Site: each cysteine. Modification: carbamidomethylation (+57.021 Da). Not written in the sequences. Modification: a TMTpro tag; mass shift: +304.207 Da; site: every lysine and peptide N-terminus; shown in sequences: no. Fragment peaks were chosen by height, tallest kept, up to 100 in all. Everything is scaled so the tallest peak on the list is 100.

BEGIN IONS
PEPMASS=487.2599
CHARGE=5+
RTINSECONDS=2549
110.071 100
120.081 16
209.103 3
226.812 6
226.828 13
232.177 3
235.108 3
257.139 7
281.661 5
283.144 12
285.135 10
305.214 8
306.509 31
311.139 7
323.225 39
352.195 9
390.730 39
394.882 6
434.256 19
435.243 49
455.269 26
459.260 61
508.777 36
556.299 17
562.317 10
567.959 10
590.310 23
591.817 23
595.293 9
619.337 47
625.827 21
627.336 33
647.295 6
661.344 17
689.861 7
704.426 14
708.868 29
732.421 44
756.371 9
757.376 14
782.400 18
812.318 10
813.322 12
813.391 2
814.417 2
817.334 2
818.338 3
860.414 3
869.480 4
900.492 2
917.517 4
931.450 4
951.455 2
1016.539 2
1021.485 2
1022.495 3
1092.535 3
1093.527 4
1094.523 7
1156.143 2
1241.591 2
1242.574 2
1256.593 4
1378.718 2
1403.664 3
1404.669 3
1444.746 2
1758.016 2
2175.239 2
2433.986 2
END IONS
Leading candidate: EQGLHFIQPGRFVLP[Oxidation]GDMA
Match confidence: unlikely
Not ruled out: EQGLHFIQP[Oxidation]GRFVLPGDMA (unlikely); EQGLHFIQPGRFVLPGDM[Oxidation]A (unlikely)
Same sequence; the site is what is uncertain.
Precursor neutral mass: 2431.263 Da
What each peak is (first sequence): 708.868: y13(2+), 782.400: y14(2+), 434.256: b1, 562.317: b2, 619.337: b3, 732.421: b4, 869.480: b5, 435.243: b5(2+), 1016.539: b6, 508.777: b6(2+), 704.426: a4, 110.071: imm H, 120.081: imm F, 305.214: whole tag

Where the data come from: The enzyme used for digestion was trypsin. Instrument = Orbitrap Fusion Lumos.